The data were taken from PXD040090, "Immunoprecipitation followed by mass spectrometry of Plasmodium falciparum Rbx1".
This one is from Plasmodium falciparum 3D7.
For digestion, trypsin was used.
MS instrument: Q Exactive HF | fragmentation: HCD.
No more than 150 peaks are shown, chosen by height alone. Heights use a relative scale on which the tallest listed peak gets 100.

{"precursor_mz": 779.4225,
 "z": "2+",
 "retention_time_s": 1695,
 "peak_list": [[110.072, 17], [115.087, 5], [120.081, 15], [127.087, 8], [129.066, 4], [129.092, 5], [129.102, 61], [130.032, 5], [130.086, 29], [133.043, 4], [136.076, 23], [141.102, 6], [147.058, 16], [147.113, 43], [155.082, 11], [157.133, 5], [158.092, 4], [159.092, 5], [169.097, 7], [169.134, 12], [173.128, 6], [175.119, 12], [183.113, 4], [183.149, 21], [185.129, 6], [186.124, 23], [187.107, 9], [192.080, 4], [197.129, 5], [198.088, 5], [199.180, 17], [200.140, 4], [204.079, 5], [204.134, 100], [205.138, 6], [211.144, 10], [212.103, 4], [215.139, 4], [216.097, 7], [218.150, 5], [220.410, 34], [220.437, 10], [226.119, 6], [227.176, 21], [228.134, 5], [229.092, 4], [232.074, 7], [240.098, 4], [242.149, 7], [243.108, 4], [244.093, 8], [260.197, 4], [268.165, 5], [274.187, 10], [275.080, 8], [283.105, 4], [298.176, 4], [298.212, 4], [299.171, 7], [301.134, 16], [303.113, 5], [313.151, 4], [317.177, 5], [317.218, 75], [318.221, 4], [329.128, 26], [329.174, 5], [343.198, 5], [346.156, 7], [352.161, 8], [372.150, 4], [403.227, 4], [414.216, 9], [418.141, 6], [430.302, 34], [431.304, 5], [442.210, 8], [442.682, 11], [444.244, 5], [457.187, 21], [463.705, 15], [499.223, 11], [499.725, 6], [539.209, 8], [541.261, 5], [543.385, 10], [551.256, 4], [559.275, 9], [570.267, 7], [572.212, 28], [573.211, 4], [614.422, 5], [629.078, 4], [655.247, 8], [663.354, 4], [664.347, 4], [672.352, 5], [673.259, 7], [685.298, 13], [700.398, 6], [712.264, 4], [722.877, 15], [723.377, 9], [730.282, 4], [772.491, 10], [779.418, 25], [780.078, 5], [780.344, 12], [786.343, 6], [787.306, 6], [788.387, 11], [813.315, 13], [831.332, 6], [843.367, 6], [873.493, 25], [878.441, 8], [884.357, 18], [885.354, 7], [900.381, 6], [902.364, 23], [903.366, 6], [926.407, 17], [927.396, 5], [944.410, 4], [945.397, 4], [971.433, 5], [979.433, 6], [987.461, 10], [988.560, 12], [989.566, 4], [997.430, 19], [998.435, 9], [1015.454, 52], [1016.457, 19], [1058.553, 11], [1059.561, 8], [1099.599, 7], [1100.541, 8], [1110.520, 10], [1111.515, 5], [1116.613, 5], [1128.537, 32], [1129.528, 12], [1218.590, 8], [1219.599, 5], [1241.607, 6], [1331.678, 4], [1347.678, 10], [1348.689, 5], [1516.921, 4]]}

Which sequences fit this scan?
LPGC[Propionamide]QDTGTAIILGK
Probability: 0.90

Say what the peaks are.
127.087 → int(PG-CO)
129.102 → y1-H2O
130.086 → y1-NH3
147.113 → y1
155.082 → int(PG)
157.133 → int(AI-CO)
183.149 → a2
185.129 → int(AI)
186.124 → y2-H2O
187.107 → y2-NH3
199.180 → int(II-CO)
204.079 → int(GC[Propionamide]-CO)
204.134 → y2
205.138 → y2 iso1
211.144 → b2
216.097 → int(QD-CO)
227.176 → int(II)
232.074 → int(GC[Propionamide])
244.093 → int(QD)
268.165 → b3
298.212 → int(AII)
303.113 → int(C[Propionamide]Q)
317.218 → y3
318.221 → y3 iso1
329.128 → int(PGC[Propionamide])
343.198 → int(GTAI)
414.216 → a4
418.141 → int(C[Propionamide]QD)
430.302 → y4
431.304 → y4 iso1
442.210 → b4
457.187 → int(PGC[Propionamide]Q)
543.385 → y5
570.267 → b5
572.212 → int(PGC[Propionamide]QD)
573.211 → int(PGC[Propionamide]QD) iso1
614.422 → y6
673.259 → int(PGC[Propionamide]QDT)
685.298 → b6
722.877 → y14++
723.377 → y14++ iso1
772.491 → y8
779.418 → precursor++
786.343 → b7
843.367 → b8
926.407 → b9-H2O
927.396 → b9-NH3
944.410 → b9
987.461 → a10
988.560 → y10
989.566 → y10 iso1
997.430 → b10-H2O
998.435 → b10-H2O iso1
1015.454 → b10
1016.457 → b10 iso1
1099.599 → y11-NH3
1100.541 → a11
1110.520 → b11-H2O
1111.515 → b11-H2O iso1
1116.613 → y11
1128.537 → b11
1241.607 → b12
1347.678 → y13
1348.689 → y13 iso1

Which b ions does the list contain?
b2, b3, b4, b5, b6, b7, b8, b9, b10, b11 and b12.

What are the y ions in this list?
y1, y2, y3, y4, y5, y6, y8, y10, y11, y13 and y14.

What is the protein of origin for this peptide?
Fumarate hydratase (PF3D7_0927300, Q8I2N6), residues 185 to 199.

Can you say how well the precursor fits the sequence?
The error is +4.6 ppm relative to the theoretical m/z of 779.4189.